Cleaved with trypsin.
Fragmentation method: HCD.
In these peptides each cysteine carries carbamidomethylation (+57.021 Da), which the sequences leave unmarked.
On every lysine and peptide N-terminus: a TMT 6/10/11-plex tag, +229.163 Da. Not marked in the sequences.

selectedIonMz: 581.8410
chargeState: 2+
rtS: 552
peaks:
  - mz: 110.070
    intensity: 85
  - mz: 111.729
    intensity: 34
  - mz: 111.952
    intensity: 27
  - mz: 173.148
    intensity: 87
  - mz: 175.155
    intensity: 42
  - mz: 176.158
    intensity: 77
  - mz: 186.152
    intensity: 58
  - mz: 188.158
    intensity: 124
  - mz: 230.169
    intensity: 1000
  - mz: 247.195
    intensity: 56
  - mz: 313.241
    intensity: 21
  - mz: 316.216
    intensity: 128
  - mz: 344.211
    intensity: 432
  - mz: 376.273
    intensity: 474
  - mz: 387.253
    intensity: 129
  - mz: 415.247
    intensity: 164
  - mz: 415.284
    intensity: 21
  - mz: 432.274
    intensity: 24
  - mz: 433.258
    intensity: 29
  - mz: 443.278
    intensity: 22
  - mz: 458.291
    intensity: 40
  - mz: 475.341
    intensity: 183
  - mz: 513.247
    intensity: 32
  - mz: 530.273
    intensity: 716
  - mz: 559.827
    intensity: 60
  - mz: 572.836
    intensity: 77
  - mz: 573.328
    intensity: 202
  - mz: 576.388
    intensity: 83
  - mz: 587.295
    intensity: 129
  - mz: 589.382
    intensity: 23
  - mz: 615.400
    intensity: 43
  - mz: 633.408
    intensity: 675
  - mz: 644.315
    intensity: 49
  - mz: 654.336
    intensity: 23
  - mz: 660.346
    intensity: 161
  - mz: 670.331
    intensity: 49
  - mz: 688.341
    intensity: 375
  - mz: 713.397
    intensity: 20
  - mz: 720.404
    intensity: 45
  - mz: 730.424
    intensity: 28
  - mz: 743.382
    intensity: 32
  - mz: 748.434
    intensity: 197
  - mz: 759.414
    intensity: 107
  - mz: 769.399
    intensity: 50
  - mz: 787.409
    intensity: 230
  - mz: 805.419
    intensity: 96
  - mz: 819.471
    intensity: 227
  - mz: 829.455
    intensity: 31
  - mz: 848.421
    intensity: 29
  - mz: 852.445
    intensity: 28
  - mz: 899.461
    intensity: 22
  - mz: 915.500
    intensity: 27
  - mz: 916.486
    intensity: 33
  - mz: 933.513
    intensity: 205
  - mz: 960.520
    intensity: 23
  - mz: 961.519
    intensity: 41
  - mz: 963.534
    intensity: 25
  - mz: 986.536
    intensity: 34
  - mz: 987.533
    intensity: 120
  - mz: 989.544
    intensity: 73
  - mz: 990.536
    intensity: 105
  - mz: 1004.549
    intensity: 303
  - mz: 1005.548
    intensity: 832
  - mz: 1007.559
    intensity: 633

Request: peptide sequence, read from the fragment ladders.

For the precursor at m/z 581.8410 in charge state 2+, the neutral mass is 1161.667 Da.

y series, read from the C-terminus, starting from water plus a proton (19.018):
y1 376.273: +357.255 = K(+229.16)
y2 475.341: +99.068 = V
y3 576.388: +101.047 = T
y4 633.408: +57.020 = G
y5 748.434: +115.026 = D
y6 819.471: +71.037 = A
From the end of the y ladder to the whole peptide (MH+): 343.20 = N with the terminal +229.16

Series: b; read from: N-terminus; start: a proton (1.007):
b1 344.211: +343.204 = N with the terminal +229.16
b2 415.247: +71.036 = A
b3 530.273: +115.026 = D
b4 587.295: +57.022 = G
b5 688.341: +101.046 = T
b6 787.409: +99.068 = V
Beyond the last b ion, up to the whole peptide (MH+, less water): 357.26 = K(+229.16)

This spectrum was matched to NADGTVK, which has a computed mass of 1161.676 Da.

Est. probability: 99%
Peak identities:
376.273  y1+
475.341  y2+
576.388  y3+
633.408  y4+
748.434  y5+
819.471  y6+
344.211  b1+
415.247  b2+
530.273  b3+
587.295  b4+
688.341  b5+
787.409  b6+
615.400  y4-H2O+
730.424  y5-H2O+
513.247  b3-NH3+
670.331  b5-H2O+
769.399  b6-H2O+
316.216  a1+
387.253  a2+
660.346  a5+
759.414  a6+
572.836  precursor-H2O++
573.328  precursor-NH3++
230.169  cleaved tag